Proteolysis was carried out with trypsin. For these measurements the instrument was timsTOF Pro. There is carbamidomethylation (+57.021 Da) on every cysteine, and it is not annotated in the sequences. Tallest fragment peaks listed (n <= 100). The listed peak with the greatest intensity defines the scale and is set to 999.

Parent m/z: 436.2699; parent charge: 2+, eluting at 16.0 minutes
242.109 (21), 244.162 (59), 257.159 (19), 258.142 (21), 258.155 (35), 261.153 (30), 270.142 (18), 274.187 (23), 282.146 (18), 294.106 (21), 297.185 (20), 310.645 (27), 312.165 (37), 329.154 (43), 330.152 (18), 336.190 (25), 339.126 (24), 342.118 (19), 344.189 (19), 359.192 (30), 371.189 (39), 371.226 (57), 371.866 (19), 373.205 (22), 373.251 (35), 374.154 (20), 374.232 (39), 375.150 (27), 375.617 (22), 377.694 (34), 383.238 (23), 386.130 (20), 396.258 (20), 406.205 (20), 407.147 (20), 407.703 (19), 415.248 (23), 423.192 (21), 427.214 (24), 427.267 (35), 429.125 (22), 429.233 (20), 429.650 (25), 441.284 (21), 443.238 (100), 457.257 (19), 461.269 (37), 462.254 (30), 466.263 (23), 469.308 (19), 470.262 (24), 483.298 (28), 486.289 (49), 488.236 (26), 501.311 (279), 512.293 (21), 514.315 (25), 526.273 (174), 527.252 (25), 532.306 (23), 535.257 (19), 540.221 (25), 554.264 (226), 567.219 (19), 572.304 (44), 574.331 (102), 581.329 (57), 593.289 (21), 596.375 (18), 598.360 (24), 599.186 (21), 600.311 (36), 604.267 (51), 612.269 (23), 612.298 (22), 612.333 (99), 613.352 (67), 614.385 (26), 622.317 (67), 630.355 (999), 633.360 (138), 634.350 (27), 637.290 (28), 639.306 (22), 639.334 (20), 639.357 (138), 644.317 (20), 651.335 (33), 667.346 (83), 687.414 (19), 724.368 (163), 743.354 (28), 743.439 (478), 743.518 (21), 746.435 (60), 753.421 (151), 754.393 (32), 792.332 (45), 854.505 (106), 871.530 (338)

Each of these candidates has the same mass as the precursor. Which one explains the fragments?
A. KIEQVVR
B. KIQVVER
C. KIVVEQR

Option A.

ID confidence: probable
Assignments: 257.159 = y2-17; 274.187 = y2; 371.189 = internal IEQ; 371.226 = b3; 373.251 = y3; 427.267 = parent-18^2; 470.262 = internal IEQV; 483.298 = y4-18; 501.311 = y4; 581.329 = b5-17; 598.360 = b5; 630.355 = y5; 743.439 = y6; 871.530 = parent